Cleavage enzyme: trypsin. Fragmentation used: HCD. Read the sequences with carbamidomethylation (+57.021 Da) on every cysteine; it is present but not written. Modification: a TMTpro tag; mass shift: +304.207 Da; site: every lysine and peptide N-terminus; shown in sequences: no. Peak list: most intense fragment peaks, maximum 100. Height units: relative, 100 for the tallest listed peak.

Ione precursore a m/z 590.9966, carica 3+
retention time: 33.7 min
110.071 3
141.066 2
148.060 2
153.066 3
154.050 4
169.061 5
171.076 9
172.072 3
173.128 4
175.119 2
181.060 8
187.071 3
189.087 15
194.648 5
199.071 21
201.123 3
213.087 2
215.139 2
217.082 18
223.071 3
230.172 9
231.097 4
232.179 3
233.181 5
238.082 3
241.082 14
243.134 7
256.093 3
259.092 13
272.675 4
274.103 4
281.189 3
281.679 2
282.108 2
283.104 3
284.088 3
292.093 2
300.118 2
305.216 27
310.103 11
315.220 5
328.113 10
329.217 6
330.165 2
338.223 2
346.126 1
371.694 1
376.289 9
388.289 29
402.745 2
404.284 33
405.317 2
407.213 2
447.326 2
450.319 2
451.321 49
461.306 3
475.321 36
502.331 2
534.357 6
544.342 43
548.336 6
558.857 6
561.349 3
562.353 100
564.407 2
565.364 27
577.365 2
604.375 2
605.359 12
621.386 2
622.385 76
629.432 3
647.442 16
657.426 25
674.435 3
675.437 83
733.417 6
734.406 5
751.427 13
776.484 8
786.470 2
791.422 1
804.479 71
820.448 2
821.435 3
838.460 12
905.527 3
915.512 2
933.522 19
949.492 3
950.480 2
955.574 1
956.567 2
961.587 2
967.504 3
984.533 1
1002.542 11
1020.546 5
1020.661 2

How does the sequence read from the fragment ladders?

The 3+ precursor ion, m/z 590.9966, has neutral mass 1769.968 Da.

y ladder (C-terminus first), start = water + proton (19.018):
y1 451.321: +432.303 = K(+304.21)
y2 565.364: +114.043 = N
y3 622.385: +57.021 = G
y4 751.427: +129.042 = E
y5 838.460: +87.033 = S
y6 967.504: +129.044 = E
Subtracting the last y ion from MH+: 803.47 = a gap of unknown composition

b series, read from the N-terminus, starting from a proton (1.007):
b1 404.284: +403.277 = V with the terminal +304.21
b2 475.321: +71.037 = A
b3 562.353: +87.032 = S
b4 675.437: +113.084 = L/I
b5 804.479: +129.042 = E
b6 933.522: +129.043 = E
b7 1020.546: +87.024 = S

We match the spectrum to VASLEESEGNK, calculated mass 1769.966 Da. Note that the steps do not separate L from I.

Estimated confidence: near certain, 99%
Fragment annotation:
mz,ion
169.061,int. EG-H2O
172.072,int. GN
173.128,int. SL-CO
187.071,int. EG
189.087,int. ES-CO
199.071,int. ES-H2O
201.123,int. SL
215.139,int. LE-CO
217.082,int. ES
231.097,int. EE-CO
241.082,int. EE-H2O
243.134,int. LE
256.093,int. SEG-H2O
259.092,int. EE
274.103,int. SEG
305.216,cleaved tag
328.113,int. EES-H2O
330.165,int. SLE
346.126,int. EES
376.289,a1
404.284,b1
447.326,a2
451.321,y1
475.321,b2
534.357,a3
544.342,b3-H2O
548.336,y2-NH3
562.353,b3
565.364,y2
604.375,y3-H2O
605.359,y3-NH3
622.385,y3
647.442,a4
657.426,b4-H2O
675.437,b4
733.417,y4-H2O
734.406,y4-NH3
751.427,y4
776.484,a5
786.470,b5-H2O
804.479,b5
820.448,y5-H2O
821.435,y5-NH3
838.460,y5
905.527,a6
915.512,b6-H2O
933.522,b6
949.492,y6-H2O
950.480,y6-NH3
967.504,y6
1002.542,b7-H2O
1020.546,b7